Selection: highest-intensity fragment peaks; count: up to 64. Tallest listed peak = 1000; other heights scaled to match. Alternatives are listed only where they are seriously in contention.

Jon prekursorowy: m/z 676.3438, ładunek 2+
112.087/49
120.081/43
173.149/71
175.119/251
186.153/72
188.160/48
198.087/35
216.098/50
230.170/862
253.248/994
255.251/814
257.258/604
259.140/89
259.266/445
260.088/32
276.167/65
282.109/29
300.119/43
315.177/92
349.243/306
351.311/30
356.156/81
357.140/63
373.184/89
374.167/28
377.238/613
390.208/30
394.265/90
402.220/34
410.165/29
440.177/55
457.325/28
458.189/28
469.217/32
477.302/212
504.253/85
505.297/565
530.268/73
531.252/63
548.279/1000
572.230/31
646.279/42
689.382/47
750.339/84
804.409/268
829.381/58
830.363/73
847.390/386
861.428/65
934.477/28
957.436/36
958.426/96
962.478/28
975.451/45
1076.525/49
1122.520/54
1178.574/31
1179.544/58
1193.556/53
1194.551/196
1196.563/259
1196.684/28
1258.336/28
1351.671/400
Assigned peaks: [(175.119, "y1"), (276.167, "y2"), (390.208, "y3"), (548.279, "y5"), (750.339, "y7"), (847.390, "y8"), (975.451, "y9"), (377.238, "b1"), (505.297, "b2"), (689.382, "b4"), (804.409, "b5"), (861.428, "b6"), (962.478, "b7"), (1076.525, "b8"), (259.140, "y2-NH3"), (373.184, "y3-NH3"), (530.268, "y5-H2O"), (531.252, "y5-NH3"), (646.279, "y6-NH3"), (829.381, "y8-H2O"), (830.363, "y8-NH3"), (957.436, "y9-H2O"), (958.426, "y9-NH3"), (349.243, "a1"), (477.302, "a2"), (934.477, "a7"), (198.087, "int(TN-H2O)"), (216.098, "int(TN)"), (260.088, "int(SDG)"), (282.109, "int(PSD-H2O)"), (300.119, "int(PSD)"), (357.140, "int(PSDG)"), (374.167, "int(GTNT)"), (458.189, "int(PSDGT)"), (572.230, "int(PSDGTN)"), (112.087, "imm R-NH3"), (120.081, "imm F"), (230.170, "whole tag")]
Candidate: (+229.16)-FQPSDGTNTR
Assignment confidence: confident
Modified residues: a TMT 6/10/11-plex tag on the N-terminus | Precursor error: -0.0 ppm | Backbone bonds with an ion: 9 of 9 | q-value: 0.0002 | Taxon: Pisum sativum | Precursor neutral mass: 1350.673 Da | Order taken from the database: none

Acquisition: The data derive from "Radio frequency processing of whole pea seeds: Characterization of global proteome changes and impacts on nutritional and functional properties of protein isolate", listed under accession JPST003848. Sample from Lathyrus oleraceus subsp. oleraceus. Sample conditions: material: seed protein isolate. The digesting enzyme was trypsin. Instrument used: Q Exactive.